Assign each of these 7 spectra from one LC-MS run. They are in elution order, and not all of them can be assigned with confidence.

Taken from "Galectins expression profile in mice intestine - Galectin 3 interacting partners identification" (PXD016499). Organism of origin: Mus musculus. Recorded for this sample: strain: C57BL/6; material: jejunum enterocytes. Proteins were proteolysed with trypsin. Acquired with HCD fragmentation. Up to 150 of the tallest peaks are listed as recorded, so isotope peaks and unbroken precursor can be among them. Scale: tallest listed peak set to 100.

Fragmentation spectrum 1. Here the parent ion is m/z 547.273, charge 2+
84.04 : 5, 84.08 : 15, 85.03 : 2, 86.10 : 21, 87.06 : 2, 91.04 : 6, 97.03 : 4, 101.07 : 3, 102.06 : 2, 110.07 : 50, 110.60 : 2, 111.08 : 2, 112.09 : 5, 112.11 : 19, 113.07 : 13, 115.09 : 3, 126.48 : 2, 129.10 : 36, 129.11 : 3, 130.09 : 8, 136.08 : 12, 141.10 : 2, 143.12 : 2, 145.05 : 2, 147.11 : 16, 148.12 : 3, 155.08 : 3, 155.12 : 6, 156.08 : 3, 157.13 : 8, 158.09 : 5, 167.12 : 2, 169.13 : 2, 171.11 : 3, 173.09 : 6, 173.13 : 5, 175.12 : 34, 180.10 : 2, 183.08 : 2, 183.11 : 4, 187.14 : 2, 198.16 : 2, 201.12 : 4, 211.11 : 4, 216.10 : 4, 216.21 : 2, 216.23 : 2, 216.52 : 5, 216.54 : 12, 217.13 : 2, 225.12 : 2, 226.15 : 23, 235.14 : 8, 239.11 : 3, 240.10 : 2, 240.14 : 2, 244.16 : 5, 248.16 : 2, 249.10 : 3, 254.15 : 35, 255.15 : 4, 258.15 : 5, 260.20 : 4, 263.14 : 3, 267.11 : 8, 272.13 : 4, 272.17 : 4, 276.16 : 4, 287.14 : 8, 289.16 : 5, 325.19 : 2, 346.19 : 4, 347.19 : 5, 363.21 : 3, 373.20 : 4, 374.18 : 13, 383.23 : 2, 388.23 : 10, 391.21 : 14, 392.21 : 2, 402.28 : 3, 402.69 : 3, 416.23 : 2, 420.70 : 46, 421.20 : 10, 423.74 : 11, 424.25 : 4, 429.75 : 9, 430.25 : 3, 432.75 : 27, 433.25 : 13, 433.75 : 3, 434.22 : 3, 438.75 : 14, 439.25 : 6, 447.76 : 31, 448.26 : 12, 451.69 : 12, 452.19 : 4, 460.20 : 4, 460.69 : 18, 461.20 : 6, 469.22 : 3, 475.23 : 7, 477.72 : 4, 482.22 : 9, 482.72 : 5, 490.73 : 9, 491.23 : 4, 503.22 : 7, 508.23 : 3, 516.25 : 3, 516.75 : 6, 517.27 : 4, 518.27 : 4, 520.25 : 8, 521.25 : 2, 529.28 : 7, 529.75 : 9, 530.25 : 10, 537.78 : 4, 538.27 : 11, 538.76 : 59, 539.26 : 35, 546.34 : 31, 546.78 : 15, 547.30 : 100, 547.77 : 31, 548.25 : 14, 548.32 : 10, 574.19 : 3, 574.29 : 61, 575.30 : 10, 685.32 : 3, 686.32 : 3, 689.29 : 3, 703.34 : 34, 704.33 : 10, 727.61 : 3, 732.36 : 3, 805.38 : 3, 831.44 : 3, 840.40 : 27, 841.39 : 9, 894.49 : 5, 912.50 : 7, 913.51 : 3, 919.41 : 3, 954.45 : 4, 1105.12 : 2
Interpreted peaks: 175.12 [y1], 289.16 [y2], 388.23 [y3], 517.27 [y4], 574.29 [y5], 703.34 [y6], 840.40 [y7], 420.70 [y7^2], 477.72 [y8^2], 254.15 [b2], 391.21 [b3], 520.25 [b4], 805.38 [b7], 158.09 [y1-17], 272.13 [y2-17], 685.32 [y6-18], 373.20 [b3-18], 374.18 [b3-17], 503.22 [b4-17], 689.29 [b6-17], 112.11 [a1], 226.15 [a2], 363.21 [a3], 538.27 [prec-18^2], 538.76 [prec-17^2], 239.11 [int. HE-28], 249.10 [int. HE-18], 267.11 [int. HE], 84.04 [Imm-E-18], 86.10 [Imm-L/I], 87.06 [Imm-N], 102.06 [Imm-E], 110.07 [Imm-H], 112.09 [Imm-R-17], 129.11 [Imm-R], 111.08 [Imm-H M+1], 392.21 [b3 M+1], 421.20 [y7^2 M+1], 521.25 [b4 M+1], 539.26 [prec-17^2 M+1], 575.30 [y5 M+1], 704.33 [y6 M+1], 841.39 [y7 M+1]
Candidate sequences: {"(+26)-INHEGEVNR": "85%", "another sequence or form": "15%"}
Theoretical neutral mass: 1092.5312 Da
Intensity explained: 44%
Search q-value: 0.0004
Neutral mass: 1092.531 Da

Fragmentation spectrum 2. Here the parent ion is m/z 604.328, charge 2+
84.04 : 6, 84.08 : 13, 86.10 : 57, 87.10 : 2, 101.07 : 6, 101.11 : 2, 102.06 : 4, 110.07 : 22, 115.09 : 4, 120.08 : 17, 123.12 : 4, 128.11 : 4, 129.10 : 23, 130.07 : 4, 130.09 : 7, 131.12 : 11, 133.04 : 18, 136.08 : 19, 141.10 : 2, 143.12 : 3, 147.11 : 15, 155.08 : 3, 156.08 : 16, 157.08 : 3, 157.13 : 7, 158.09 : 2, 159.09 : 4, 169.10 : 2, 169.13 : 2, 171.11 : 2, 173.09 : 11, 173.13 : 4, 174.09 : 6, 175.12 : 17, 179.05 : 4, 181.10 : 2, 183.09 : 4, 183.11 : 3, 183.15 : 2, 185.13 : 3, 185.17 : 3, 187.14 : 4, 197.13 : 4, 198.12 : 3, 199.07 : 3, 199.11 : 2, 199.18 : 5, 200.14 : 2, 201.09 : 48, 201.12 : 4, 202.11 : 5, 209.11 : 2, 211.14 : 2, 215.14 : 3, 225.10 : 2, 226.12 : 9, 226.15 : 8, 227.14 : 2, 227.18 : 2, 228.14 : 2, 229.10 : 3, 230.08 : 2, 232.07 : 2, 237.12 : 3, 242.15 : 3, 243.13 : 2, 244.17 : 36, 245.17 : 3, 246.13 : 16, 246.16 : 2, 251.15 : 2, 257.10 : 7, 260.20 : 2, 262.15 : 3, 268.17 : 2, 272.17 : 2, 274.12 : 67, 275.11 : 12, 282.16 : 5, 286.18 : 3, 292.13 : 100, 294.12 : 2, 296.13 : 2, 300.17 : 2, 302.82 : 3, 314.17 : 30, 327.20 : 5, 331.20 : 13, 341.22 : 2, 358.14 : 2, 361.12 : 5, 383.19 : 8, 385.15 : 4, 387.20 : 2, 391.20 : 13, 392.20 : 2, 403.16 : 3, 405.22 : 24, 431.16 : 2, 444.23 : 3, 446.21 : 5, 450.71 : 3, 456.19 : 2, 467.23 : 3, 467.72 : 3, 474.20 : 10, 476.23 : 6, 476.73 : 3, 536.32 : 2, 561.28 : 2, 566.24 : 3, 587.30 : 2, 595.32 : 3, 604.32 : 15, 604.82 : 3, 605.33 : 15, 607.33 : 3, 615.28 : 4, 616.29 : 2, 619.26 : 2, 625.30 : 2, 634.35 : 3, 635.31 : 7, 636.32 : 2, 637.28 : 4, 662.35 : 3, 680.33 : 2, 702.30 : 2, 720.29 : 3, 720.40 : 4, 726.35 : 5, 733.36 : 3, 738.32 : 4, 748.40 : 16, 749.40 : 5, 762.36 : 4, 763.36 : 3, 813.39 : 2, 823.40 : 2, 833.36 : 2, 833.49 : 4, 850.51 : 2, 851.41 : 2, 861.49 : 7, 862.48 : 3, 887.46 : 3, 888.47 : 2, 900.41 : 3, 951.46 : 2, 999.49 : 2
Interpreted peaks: 147.11 [y1], 244.17 [y2], 850.51 [y8], 358.14 [b2], 566.24 [b4], 738.32 [b6], 851.41 [b7], 129.10 [y1-18], 130.09 [y1-17], 226.15 [y2-18], 227.14 [y2-17], 833.49 [y8-17], 619.26 [b5-18], 595.32 [prec-18^2], 84.04 [Imm-E-18], 84.08 [Imm-K-17], 86.10 [Imm-L/I], 101.11 [Imm-K], 102.06 [Imm-E], 110.07 [Imm-H], 159.09 [Imm-W], 87.10 [Imm-L/I M+1], 245.17 [y2 M+1]
Candidate sequences: {"(ac)-EWAHATIIPK": "55%", "another sequence or form": "45%"}
Neutral mass: 1206.641 Da

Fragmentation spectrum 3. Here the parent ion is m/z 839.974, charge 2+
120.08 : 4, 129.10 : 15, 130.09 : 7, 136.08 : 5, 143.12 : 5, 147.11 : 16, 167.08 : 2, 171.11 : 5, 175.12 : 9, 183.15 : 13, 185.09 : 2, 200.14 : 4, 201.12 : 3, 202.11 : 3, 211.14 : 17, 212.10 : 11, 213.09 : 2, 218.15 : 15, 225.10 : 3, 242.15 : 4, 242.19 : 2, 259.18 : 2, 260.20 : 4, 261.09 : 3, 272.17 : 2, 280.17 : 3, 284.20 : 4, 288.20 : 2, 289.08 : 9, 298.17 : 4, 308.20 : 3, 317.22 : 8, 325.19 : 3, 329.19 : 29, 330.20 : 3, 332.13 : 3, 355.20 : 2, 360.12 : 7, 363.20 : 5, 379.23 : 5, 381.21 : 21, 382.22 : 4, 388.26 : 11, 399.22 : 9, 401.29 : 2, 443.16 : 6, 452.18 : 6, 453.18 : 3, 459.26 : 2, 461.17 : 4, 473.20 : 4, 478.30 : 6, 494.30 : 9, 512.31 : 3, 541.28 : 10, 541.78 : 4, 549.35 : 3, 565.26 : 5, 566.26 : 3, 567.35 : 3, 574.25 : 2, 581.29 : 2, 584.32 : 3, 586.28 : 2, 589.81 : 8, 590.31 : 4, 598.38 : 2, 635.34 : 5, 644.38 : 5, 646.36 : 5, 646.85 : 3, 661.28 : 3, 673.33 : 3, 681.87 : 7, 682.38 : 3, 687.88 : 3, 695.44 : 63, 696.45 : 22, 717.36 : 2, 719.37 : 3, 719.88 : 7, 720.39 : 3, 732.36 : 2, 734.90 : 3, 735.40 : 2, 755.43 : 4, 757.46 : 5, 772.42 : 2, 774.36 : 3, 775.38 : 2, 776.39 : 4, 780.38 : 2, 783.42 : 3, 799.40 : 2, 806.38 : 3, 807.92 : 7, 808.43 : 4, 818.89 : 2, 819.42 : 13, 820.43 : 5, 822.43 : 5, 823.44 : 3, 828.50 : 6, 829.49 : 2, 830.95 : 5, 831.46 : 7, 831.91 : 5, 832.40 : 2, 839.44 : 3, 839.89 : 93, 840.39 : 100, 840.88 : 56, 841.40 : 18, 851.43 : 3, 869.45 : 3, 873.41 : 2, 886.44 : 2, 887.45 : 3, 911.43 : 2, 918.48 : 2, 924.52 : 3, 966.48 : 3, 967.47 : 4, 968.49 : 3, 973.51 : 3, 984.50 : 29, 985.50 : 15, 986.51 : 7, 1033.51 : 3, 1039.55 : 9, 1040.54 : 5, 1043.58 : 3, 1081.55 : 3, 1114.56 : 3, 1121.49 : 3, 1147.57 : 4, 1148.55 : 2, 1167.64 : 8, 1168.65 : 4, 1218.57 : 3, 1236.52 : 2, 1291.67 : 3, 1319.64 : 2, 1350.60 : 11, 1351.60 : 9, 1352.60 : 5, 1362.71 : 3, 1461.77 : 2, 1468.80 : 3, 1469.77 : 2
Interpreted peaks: 147.11 [y1], 218.15 [y2], 317.22 [y3], 388.26 [y4], 695.44 [y7], 924.52 [y9], 1039.55 [y10], 1167.64 [y11], 584.32 [y11^2], 1468.80 [y14], 734.90 [y14^2], 211.14 [b2], 298.17 [b3], 399.22 [b4], 512.31 [b5], 755.43 [b7], 984.50 [b9], 1081.55 [b10], 541.28 [b10^2], 589.81 [b11^2], 1362.71 [b13], 681.87 [b13^2], 129.10 [y1-18], 130.09 [y1-17], 200.14 [y2-18], 201.12 [y2-17], 682.38 [y13-18^2], 280.17 [b3-18], 381.21 [b4-18], 494.30 [b5-18], 966.48 [b9-18], 967.47 [b9-17], 581.29 [b11-17^2], 183.15 [a2], 831.46 [prec-17^2], 143.12 [int. AV-28], 171.11 [int. AV], 185.09 [int. DP-28], 213.09 [int. DP], 242.15 [int. AVA], 242.19 [int. LK], 284.20 [int. IAV], 308.20 [int. PPI], 379.23 [int. PPIA], 473.20 [int. KDND], 478.30 [int. PPIAV], 382.22 [b4-18 M+1], 541.78 [b10^2 M+1], 590.31 [b11^2 M+1], 696.45 [y7 M+1], 735.40 [y14^2 M+1], 985.50 [b9 M+1], 986.51 [b9 M+2], 1040.54 [y10 M+1], 1168.65 [y11 M+1]
Candidate sequences: {"(+26)-IASTLKDNDPPIAVAK": "65%", "another sequence or form": "35%"}
Neutral mass: 1677.933 Da

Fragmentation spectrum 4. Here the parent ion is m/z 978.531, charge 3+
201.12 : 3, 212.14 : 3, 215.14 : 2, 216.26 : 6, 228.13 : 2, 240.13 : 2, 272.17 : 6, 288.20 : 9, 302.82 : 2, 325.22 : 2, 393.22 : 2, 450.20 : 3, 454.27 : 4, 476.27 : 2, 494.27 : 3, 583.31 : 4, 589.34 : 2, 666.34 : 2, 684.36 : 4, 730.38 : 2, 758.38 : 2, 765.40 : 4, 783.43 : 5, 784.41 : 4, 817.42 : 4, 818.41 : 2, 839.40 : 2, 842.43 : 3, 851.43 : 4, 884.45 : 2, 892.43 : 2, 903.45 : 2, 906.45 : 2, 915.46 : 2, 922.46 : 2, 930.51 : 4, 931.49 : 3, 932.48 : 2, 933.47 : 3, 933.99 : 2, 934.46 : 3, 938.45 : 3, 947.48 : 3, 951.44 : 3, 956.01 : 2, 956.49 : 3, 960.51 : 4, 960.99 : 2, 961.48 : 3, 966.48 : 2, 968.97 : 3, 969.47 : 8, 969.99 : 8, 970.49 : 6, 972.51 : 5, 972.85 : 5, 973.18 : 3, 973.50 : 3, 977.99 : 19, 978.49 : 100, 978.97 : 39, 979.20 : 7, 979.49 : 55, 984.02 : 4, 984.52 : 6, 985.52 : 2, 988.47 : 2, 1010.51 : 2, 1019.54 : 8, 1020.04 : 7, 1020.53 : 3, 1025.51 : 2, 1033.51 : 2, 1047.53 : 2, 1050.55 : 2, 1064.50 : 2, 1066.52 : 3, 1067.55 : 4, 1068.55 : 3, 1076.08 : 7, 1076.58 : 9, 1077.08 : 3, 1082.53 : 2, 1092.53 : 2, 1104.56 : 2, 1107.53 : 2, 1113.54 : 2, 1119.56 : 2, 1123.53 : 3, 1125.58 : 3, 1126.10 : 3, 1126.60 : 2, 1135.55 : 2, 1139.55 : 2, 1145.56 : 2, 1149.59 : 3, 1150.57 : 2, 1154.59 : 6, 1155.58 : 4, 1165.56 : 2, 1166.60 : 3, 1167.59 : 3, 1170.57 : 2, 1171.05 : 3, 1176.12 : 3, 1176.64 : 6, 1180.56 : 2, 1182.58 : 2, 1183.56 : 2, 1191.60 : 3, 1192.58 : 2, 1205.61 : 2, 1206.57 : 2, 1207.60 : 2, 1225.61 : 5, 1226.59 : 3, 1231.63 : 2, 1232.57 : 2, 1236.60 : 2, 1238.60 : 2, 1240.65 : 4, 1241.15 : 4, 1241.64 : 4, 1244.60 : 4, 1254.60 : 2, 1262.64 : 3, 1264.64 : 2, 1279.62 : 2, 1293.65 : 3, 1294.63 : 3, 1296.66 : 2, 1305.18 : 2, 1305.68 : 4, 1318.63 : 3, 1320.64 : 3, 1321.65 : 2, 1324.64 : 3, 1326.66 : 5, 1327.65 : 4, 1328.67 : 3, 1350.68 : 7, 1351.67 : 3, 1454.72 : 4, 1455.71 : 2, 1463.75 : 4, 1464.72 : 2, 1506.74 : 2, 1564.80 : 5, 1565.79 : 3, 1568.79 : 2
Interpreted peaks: 288.20 [y2], 730.38 [y6], 817.42 [y7], 930.51 [y8], 1067.55 [y9], 1154.59 [y10], 1225.61 [y11], 1326.66 [y12], 1454.72 [y13], 784.41 [y14^2], 984.02 [y18^2], 1019.54 [y19^2], 1076.08 [y20^2], 1176.12 [y22^2], 1240.65 [y23^2], 1305.18 [y24^2], 325.22 [b3], 454.27 [b4], 583.31 [b5], 684.36 [b6], 783.43 [b7], 1050.55 [y9-17], 1207.60 [y11-18], 1231.63 [y23-18^2], 1296.66 [y24-17^2], 666.34 [b6-18], 765.40 [b7-18], 972.51 [prec-18^3], 972.85 [prec-18^3 M+1], 973.18 [prec-18^3 M+2], 984.52 [y18^2 M+1], 1020.04 [y19^2 M+1], 1020.53 [y19^2 M+2], 1068.55 [y9 M+1], 1076.58 [y20^2 M+1], 1077.08 [y20^2 M+2], 1241.15 [y23^2 M+1], 1305.68 [y24^2 M+1]
Candidate sequences: {"(+26)-LGKEETVLATVQALQTASHLSQQADLR": "85%", "another sequence or form": "15%"}
Theoretical neutral mass: 2932.5618 Da
Intensity explained: 23%
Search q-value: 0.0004
Source protein: Dolichyl-diphosphooligosaccharide--protein glycosyltransferase subunit 2 (Rpn2, Q9DBG6)
Protein positions: 152-178
Neutral mass: 2932.571 Da

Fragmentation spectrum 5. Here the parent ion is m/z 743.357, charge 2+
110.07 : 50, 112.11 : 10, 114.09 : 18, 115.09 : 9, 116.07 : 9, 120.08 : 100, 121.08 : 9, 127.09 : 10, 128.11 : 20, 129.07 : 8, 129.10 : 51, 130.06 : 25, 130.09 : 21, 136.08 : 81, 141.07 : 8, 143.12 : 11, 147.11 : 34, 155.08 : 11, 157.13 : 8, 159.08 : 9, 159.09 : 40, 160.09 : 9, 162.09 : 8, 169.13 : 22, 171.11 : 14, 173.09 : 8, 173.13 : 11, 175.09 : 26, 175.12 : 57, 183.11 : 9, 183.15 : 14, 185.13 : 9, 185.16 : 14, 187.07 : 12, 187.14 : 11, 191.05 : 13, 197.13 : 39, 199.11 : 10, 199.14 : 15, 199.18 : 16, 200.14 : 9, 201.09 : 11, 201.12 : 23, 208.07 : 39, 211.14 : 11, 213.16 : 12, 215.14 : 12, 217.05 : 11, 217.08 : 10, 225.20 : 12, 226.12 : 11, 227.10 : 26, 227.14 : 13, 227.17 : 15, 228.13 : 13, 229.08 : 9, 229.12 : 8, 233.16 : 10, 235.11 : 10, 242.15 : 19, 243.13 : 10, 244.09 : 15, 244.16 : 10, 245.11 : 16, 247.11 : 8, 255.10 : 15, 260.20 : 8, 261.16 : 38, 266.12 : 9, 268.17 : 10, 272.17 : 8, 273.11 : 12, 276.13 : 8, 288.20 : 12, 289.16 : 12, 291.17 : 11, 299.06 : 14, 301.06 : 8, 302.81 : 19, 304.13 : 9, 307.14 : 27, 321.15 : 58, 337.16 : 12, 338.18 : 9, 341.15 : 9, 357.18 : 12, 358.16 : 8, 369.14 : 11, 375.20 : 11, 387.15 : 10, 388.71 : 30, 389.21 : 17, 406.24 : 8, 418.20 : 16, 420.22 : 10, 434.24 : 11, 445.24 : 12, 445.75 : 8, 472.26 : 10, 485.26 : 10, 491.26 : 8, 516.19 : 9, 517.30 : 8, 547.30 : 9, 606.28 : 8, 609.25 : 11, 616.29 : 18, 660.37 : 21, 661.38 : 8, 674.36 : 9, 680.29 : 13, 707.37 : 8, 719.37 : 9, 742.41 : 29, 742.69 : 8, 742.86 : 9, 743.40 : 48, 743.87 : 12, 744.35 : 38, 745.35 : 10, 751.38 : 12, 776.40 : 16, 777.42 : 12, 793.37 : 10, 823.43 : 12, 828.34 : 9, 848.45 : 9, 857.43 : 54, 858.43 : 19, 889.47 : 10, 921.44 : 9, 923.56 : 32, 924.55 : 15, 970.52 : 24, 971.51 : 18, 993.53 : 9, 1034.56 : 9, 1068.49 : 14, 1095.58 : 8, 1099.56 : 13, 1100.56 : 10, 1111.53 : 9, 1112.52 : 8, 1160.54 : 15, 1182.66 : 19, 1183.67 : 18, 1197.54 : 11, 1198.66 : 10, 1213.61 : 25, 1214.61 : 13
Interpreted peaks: 175.12 [y1], 338.18 [y2], 485.26 [y3], 616.29 [y4], 857.43 [y6], 970.52 [y7], 1099.56 [y8], 1213.61 [y9], 273.11 [b2], 387.15 [b3], 516.19 [b4], 321.15 [y2-17], 255.10 [b2-18], 369.14 [b3-18], 116.07 [a1], 245.11 [a2], 357.18 [int. NEL], 120.08 [Imm-F], 136.08 [Imm-Y], 121.08 [Imm-F M+1], 858.43 [y6 M+1], 1100.56 [y8 M+1], 1214.61 [y9 M+1]
Candidate sequences: {"(ac)-TENELLQMFYR": "85%", "another sequence or form": "15%"}
Formula: C66H100N16O21S
Theoretical neutral mass: 1484.6970 Da
Intensity explained: 24%
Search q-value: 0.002
Source protein: Coronin-2A (Coro2a, Q8C0P5)
Protein positions: 478-488
Neutral mass: 1484.699 Da

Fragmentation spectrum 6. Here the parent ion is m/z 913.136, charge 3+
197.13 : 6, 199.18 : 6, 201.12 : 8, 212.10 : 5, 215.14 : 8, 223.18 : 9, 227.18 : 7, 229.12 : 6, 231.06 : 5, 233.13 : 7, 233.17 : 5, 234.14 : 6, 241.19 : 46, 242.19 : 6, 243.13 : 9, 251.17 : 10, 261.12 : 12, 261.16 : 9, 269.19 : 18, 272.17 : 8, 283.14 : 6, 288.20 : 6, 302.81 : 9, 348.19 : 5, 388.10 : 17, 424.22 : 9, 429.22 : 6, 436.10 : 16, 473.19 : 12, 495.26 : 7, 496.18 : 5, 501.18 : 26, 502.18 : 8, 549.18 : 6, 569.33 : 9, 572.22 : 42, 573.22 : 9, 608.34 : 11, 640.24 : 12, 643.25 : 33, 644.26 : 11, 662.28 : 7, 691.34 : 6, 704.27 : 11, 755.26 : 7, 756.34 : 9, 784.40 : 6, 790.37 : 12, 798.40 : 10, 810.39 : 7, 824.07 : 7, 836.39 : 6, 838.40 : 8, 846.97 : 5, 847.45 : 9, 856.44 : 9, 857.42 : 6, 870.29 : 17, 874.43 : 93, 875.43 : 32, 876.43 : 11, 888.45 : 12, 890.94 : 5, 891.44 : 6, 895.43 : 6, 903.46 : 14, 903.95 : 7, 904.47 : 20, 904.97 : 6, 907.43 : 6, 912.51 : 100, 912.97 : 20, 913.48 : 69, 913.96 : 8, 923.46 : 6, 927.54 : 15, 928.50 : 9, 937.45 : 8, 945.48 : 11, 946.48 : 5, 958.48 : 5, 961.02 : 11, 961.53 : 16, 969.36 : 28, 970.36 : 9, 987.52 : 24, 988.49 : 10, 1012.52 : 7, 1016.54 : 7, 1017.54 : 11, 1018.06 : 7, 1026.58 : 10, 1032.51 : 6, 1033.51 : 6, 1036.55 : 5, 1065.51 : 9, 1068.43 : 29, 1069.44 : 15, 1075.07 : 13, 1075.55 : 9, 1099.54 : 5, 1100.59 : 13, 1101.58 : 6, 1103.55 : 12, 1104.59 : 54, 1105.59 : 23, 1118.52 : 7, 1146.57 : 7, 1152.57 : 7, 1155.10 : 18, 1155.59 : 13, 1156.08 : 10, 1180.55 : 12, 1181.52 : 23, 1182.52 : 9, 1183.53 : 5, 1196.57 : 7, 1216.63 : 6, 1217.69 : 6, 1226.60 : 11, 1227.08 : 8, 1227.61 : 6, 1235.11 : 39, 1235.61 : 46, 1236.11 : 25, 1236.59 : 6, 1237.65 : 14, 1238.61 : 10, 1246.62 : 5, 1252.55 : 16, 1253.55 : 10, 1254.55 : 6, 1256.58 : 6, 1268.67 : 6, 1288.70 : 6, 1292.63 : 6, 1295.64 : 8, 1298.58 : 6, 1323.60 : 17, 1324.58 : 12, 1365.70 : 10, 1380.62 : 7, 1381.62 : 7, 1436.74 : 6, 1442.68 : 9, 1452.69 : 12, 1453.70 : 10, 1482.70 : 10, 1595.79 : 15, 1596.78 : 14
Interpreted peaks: 234.14 [y2], 874.43 [y9], 987.52 [y10], 1100.59 [y11], 1237.65 [y12], 846.97 [y16^2], 904.47 [y17^2], 961.02 [y18^2], 1075.07 [y20^2], 1155.10 [y21^2], 1235.11 [y22^2], 269.19 [b2], 429.22 [b3], 704.27 [b5], 1016.54 [b17^2], 1146.57 [y21-17^2], 1226.60 [y22-17^2], 251.17 [b2-18], 810.39 [b13-18^2], 241.19 [a2], 436.10 [int. C(cam)C(cam)D], 549.18 [int. IC(cam)C(cam)D], 242.19 [a2 M+1], 875.43 [y9 M+1], 876.43 [y9 M+2], 904.97 [y17^2 M+1], 1155.59 [y21^2 M+1], 1235.61 [y22^2 M+1], 1236.11 [y22^2 M+2]
Candidate sequences: {"(ac)-LIC(cam)C(cam)DILDVLDKHLIPAANTGESK": "70%", "another sequence or form": "30%"}
Neutral mass: 2736.386 Da

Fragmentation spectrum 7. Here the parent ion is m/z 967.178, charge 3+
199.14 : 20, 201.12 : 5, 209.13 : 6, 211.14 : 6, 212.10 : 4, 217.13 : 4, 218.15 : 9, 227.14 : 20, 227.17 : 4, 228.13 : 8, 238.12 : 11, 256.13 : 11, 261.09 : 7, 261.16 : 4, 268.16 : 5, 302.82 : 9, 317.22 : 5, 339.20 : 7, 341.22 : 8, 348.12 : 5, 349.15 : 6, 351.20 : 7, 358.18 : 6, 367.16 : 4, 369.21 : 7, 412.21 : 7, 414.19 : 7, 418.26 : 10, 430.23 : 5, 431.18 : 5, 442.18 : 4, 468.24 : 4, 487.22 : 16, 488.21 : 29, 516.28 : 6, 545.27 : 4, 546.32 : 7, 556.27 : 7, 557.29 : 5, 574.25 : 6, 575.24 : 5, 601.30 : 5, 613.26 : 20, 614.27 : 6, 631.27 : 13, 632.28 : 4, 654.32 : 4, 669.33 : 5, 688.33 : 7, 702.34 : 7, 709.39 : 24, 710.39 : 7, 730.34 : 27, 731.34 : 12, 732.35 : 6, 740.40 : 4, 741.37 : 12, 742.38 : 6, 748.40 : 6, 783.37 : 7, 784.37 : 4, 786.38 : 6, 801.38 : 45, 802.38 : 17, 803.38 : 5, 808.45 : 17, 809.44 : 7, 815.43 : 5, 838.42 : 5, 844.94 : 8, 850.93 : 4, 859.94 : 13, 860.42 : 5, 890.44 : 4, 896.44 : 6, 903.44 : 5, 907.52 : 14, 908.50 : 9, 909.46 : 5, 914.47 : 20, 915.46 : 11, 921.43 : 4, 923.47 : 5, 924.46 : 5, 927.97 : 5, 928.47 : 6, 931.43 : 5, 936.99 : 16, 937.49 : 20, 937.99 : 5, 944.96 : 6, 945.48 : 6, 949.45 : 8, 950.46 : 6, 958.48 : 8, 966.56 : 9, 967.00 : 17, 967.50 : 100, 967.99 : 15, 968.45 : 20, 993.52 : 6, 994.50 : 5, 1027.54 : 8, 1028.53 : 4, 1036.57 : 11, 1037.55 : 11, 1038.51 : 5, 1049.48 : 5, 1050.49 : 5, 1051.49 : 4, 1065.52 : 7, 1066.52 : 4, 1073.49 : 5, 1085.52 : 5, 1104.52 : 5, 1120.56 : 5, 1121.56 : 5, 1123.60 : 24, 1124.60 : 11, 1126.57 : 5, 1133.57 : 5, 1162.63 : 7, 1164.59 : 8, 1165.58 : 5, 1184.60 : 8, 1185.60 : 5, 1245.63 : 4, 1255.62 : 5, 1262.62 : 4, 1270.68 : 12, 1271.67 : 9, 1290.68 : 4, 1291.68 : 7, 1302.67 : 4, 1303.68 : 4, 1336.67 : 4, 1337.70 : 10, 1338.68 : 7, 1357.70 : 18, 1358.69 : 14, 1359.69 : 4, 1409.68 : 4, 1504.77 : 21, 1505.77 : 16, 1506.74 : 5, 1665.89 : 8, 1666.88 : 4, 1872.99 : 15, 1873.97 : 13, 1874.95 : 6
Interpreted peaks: 218.15 [y2], 317.22 [y3], 418.26 [y4], 546.32 [y5], 709.39 [y6], 808.45 [y7], 907.52 [y8], 1036.57 [y9], 1123.60 [y10], 1270.68 [y11], 1357.70 [y12], 1504.77 [y13], 809.44 [y14^2], 859.94 [y15^2], 1872.99 [y17], 936.99 [y17^2], 993.52 [y18^2], 227.14 [b2], 358.18 [b3], 487.22 [b4], 574.25 [b5], 631.27 [b6], 730.34 [b7], 801.38 [b8], 914.47 [b9], 1027.54 [b10], 201.12 [y2-17], 927.97 [y17-18^2], 928.47 [y17-17^2], 209.13 [b2-18], 613.26 [b6-18], 783.37 [b8-18], 896.44 [b9-18], 199.14 [a2], 211.14 [int. LP], 227.17 [int. LL], 228.13 [int. GVA], 238.12 [int. PGT-18], 256.13 [int. PGT], 261.09 [int. ME], 261.16 [int. IF], 268.16 [int. LPG], 341.22 [int. GVAL], 348.12 [int. MES], 369.21 [int. LPGT], 516.28 [int. PGTIF], 614.27 [b6-18 M+1], 632.28 [b6 M+1], 710.39 [y6 M+1], 731.34 [b7 M+1], 732.35 [b7 M+2], 784.37 [b8-18 M+1], 802.38 [b8 M+1], 803.38 [b8 M+2], 937.49 [y17^2 M+1], 937.99 [y17^2 M+2], 1028.53 [b10 M+1], 1124.60 [y10 M+1], 1505.77 [y13 M+1]
Candidate sequences: {"(ac)-AIMESGVALLPGTIFSFSEVVYQTVAK": "90%"}
Formula: C134H211N29O40S
Theoretical neutral mass: 2898.5089 Da
Intensity explained: 49%
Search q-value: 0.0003
Source protein: Carboxylic ester hydrolase (Ces2g, E9PV38)
Protein positions: 251-277
Neutral mass: 2898.512 Da